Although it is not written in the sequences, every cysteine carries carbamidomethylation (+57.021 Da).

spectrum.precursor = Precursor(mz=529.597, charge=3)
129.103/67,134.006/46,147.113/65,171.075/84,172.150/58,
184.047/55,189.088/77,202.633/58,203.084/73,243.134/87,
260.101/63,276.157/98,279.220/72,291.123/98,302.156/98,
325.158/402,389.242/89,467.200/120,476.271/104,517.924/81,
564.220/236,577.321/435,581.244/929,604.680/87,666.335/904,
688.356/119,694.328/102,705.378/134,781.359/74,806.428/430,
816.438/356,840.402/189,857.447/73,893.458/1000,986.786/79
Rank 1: TNHNNISTQTSLEK
Confidence: confident
PTMs: none | Monoisotopic mass: 1585.7696 Da | Intensity explained: 79% | Bond coverage: 10 of 13 | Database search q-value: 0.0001 | Stretches of unproven order: T1-N4
Marked peaks:
129.103 y1-H2O
147.113 y1
189.088 int(ST)
243.134 int(LE)
276.157 y2
291.123 b5^2+
325.158 a3
389.242 y3
467.200 b4
476.271 y4
564.220 b5-NH3
577.321 y5
581.244 b5
666.335 a6
688.356 y6-NH3
694.328 b6
705.378 y6
781.359 b7
806.428 y7
893.458 y8

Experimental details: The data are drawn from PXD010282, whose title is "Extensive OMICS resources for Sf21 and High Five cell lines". Species in the dataset: Spodoptera frugiperda and Trichoplusia ni. Experimental condition: strain: High Five; material: cells; extract: tryptic peptides, high pH reversed-phase prefractionated; method: MaxQuant Andromeda peak list, HCD FTMS. Digestion: trypsin. Charge deconvolution was applied to those fragments whose charge was readable.